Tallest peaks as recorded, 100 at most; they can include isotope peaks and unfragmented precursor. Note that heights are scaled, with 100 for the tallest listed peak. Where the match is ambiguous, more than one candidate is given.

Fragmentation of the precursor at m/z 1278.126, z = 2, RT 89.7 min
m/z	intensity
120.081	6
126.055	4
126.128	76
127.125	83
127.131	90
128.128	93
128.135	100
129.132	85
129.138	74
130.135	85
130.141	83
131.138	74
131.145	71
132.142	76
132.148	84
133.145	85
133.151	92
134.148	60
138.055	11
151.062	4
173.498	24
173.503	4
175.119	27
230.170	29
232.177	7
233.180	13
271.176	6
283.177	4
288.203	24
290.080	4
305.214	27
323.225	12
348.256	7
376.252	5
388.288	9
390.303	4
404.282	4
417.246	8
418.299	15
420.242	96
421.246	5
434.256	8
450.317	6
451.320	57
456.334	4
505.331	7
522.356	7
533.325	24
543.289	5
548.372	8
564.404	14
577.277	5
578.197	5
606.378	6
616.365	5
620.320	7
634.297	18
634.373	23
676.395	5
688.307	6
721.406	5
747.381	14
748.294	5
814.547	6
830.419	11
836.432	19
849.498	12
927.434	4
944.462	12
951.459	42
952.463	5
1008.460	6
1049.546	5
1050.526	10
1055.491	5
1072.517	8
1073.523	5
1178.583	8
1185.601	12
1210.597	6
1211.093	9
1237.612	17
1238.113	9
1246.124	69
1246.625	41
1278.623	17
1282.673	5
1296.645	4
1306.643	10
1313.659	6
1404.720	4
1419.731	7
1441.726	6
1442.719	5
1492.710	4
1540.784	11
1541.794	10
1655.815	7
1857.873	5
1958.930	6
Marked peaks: reporter ion 126.128; reporter ion 127.125; reporter ion 127.131; reporter ion 128.128; reporter ion 128.135; reporter ion 129.132; reporter ion 129.138; reporter ion 130.135; reporter ion 130.141; reporter ion 131.138; reporter ion 131.145; reporter ion 132.142; reporter ion 132.148; reporter ion 133.145; reporter ion 133.151; reporter ion 134.148; y1 175.119; y2-17 271.176; y2 288.203; intact tag 305.214; y3 417.246; b1 420.242; b1 iso1 421.246; a2 505.331; b2 533.325; y4 577.277; a3 606.378; b3-18 616.365; y5 634.297; b3 634.373; b4 721.406; y6 747.381; y7-64 830.419; b5 836.432; y8-64 944.462; b6 951.459; b6 iso1 952.463; y8 1008.460; b7 1050.526; y9-64 1072.517; y9-64 iso1 1073.523; b8 1178.583; y10-64 1185.601; p-64^2 1246.124; p-64^2 iso1 1246.625; b9 1306.643; y11-64 1313.659; b10 1419.731; y12-64 1441.726; y12-64 iso1 1442.719; y13-64 1540.784; y13-64 iso1 1541.794; y14-64 1655.815; y16-64 1857.873; y17-64 1958.930
Putative peptide: [TMTpro]-DLTSDDVQQLQNM[Oxidation]LGC[Carbamidomethyl]ELR
Probability: 0.99
Chemical formula: C98[13C]7H176N28[15N]2O39S2; Bonds covered: 17 of 18; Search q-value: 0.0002; Taxon: Rattus norvegicus

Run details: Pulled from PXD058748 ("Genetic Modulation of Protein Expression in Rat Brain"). The sample was obtained from Rattus norvegicus. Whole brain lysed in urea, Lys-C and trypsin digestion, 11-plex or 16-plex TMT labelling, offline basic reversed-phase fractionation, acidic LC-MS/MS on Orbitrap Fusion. Sample conditions: material: whole brain. Proteins were subjected to digestion with trypsin. How were the spectra acquired? On Orbitrap Fusion, using HCD.